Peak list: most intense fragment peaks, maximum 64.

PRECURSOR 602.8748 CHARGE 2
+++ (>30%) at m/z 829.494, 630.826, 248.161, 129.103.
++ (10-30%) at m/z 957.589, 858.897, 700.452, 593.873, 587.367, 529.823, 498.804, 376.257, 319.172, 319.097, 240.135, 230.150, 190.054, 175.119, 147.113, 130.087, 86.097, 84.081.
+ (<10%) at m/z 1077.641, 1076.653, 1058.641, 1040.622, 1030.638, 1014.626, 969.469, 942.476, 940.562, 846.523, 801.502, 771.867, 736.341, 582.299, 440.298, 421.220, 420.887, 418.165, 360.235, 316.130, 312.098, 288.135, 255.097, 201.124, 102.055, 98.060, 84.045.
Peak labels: {"y1+": 147.113, "y2+": 248.161, "y3+": 376.257, "b4+": 440.298, "b5+": 587.367, "b6+": 700.452, "b7+": 829.494, "b8+": 957.589, "b9+": 1058.641, "b9++": 529.823, "y1-H2O+": 129.103, "y1-NH3+": 130.087, "y2-H2O+": 230.150, "y9-H2O+": 1030.638, "b8-NH3+": 940.562, "b9-H2O+": 1040.622, "a7+": 801.502, "precursor-H2O++": 593.873, "Imm-E-H2O": 84.045, "Imm-K-NH3": 84.081, "Imm-L/I": 86.097, "Imm-E": 102.055}
Call: RVAIFIEKTK, probability 99%
PTMs: none
Formula: C56H97N15O14
Calculated mass: 1203.7339 Da
Intensity explained: 61%
Cleavages seen: 6 of 9
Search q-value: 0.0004
Protein match: Protein RCC2 (Rcc2, Q8BK67)
Position in protein: 309-318
Measured neutral mass: 1203.735 Da
Order not shown by the fragments: R1-I4

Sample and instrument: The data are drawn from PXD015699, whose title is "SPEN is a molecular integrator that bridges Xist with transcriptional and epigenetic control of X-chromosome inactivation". The specimen is from Mus musculus. Recorded for this sample: material: nuclear extract; extract: GFP-trap immunoprecipitate. Proteins were proteolysed with trypsin. The peptide ions were fragmented by HCD; the mass spectrometer was Q Exactive HF-X.